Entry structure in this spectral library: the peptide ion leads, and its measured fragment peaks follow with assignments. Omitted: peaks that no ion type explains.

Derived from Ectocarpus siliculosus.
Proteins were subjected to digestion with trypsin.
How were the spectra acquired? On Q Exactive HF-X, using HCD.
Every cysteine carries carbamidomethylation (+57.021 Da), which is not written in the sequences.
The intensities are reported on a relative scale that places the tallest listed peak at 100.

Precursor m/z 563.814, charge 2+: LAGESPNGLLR
84.045;10.9% E-18 immonium
86.097;100.0% L/I immonium
101.072;19.2% internal AG-28
102.056;10.1% E immonium
129.066;6.6% internal AG
143.118;11.8% internal GL-28
157.134;44.3% a2
159.077;10.6% internal GE-28
171.113;6.4% internal GL
175.119;26.1% y1
185.129;30.9% b2
187.072;15.2% internal GE
242.150;24.1% b3
288.203;21.4% y2
335.207;6.9% y6^2+
572.354;6.6% y5
669.405;30.0% y6
756.437;26.2% y7
839.426;10.8% b9
942.502;34.1% y9
1013.535;11.0% y10
Conf.: very strong

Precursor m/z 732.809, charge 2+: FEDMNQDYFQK
101.071;11.9% Q immonium
102.055;7.8% E immonium
120.081;100.0% F immonium
129.102;29.5% y1-18
130.087;12.6% y1-17
136.076;45.3% Y immonium
147.113;22.6% y1
249.123;58.5% a2
257.161;7.8% y2-18
258.145;18.1% y2-17
275.171;10.6% y2
277.118;25.3% b2
392.145;36.7% b3
422.240;17.0% y3
585.303;13.4% y4
700.330;11.1% y5
828.389;6.7% y6
942.431;13.4% y7
1073.468;7.3% y8
1188.500;18.7% y9
Conf.: very strong